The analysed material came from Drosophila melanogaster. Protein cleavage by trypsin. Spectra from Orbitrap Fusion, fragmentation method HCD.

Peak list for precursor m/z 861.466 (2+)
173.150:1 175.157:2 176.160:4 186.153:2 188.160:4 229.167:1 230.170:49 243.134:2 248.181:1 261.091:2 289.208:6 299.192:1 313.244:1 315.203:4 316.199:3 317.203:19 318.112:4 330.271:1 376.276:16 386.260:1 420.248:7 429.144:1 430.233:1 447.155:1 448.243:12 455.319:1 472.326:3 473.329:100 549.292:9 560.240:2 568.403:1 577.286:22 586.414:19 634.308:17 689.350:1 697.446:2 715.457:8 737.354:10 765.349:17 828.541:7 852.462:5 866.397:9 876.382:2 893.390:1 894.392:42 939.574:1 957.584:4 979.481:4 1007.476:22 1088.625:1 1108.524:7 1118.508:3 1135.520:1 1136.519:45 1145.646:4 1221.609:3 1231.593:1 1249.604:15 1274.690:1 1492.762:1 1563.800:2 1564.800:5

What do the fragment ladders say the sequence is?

The uncharged mass of the precursor at m/z 861.466 (2+) is 1720.917 Da.

y ions, from the C-terminus, starting at water plus a proton (19.018):
y1 376.276: +357.258 = K(+229.16)
y2 473.329: +97.053 = P
y3 586.414: +113.085 = L/I
y4 715.457: +129.043 = E
y5 828.541: +113.084 = L/I
y6 957.584: +129.043 = E
y7 1088.625: +131.041 = M
y8 1145.646: +57.021 = G
y9 1274.690: +129.044 = E
The gap from the last y ion to the whole peptide (MH+) is 447.23, which corresponds to a gap consistent with A + M(+15.99), or M + S, after taking off the terminal +229.16

b ions in order from the N-terminus, measured from a proton (1.007):
b1 317.203: +316.196 = S with the terminal +229.16
b2 448.243: +131.040 = M
b3 577.286: +129.043 = E
b4 634.308: +57.022 = G
b5 765.349: +131.041 = M
b6 894.392: +129.043 = E
b7 1007.476: +113.084 = L/I
b8 1136.519: +129.043 = E
b9 1249.604: +113.085 = L/I
Delta mass, final b ion to full peptide (MH+ minus water): 454.31 = a gap consistent with K(+229.16) + P

Assigned peptide (tmt)-SMEGMELELPK(tmt), theoretical mass 1720.915 Da. The steps do not tell L from I, so the letters chosen there are not shown by the ladders.

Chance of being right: 99%
Ion assignments: 230.170 tag ion | 243.134 EL internal | 261.091 ME internal | 289.208 a1 | 317.203 b1 | 318.112 MEG internal | 376.276 y1 | 420.248 a2 | 430.233 b2-H2O | 447.155 EGME internal | 448.243 b2 | 455.319 y2-H2O | 473.329 y2 | 549.292 a3 | 568.403 y3-H2O | 577.286 b3 | 586.414 y3 | 634.308 b4 | 697.446 y4-H2O | 715.457 y4 | 737.354 a5 | 765.349 b5 | 828.541 y5 | 852.462 precursor-H2O²⁺ | 866.397 a6 | 876.382 b6-H2O | 894.392 b6 | 939.574 y6-H2O | 957.584 y6 | 979.481 a7 | 1007.476 b7 | 1088.625 y7 | 1108.524 a8 | 1118.508 b8-H2O | 1136.519 b8 | 1145.646 y8 | 1221.609 a9 | 1231.593 b9-H2O | 1249.604 b9 | 1274.690 y9